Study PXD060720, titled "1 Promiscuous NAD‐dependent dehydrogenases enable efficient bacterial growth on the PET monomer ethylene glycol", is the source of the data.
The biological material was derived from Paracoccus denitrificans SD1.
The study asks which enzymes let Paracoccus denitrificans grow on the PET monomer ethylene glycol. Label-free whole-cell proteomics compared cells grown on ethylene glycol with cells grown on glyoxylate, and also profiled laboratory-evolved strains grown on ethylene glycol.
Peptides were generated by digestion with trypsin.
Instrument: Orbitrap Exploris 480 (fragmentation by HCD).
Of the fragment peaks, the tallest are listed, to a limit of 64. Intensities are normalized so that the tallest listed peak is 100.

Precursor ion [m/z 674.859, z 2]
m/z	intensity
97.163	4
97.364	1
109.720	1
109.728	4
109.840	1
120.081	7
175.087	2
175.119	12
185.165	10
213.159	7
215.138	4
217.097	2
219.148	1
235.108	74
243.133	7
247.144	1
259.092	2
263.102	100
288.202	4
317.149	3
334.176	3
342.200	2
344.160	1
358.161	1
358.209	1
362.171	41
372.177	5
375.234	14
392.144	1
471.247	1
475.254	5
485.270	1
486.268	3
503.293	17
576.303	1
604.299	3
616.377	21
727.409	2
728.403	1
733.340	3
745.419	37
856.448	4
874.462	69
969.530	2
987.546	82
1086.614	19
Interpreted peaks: 175.12 y1 | 288.20 y2 | 375.23 y3 | 503.29 y4 | 616.38 y5 | 745.42 y6 | 874.46 y7 | 987.55 y8 | 1086.61 y9 | 263.10 b2 | 362.17 b3 | 475.25 b4 | 604.30 b5 | 733.34 b6 | 358.21 y3-NH3 | 486.27 y4-NH3 | 727.41 y6-H2O | 856.45 y7-H2O | 969.53 y8-H2O | 485.27 y8-H2O 2+ | 344.16 b3-H2O | 235.11 a2 | 334.18 a3 | 576.30 a5 | 185.17 int(VL-CO) | 213.16 int(VL) | 215.14 int(LE-CO) | 219.15 int(FV-CO) | 243.13 int(LE) | 247.14 int(FV) | 259.09 int(EE) | 342.20 int(VLE) | 372.18 int(LEE) | 471.25 int(VLEE) | 120.08 imm. F
Assignment: DFVLEEIQSLR
Confidence: near certain, 99%
Modified residues: none
Monoisotopic mass: 1347.7034 Da
Explained intensity: 96%
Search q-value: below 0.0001
Residues the ladder does not order: D1-F2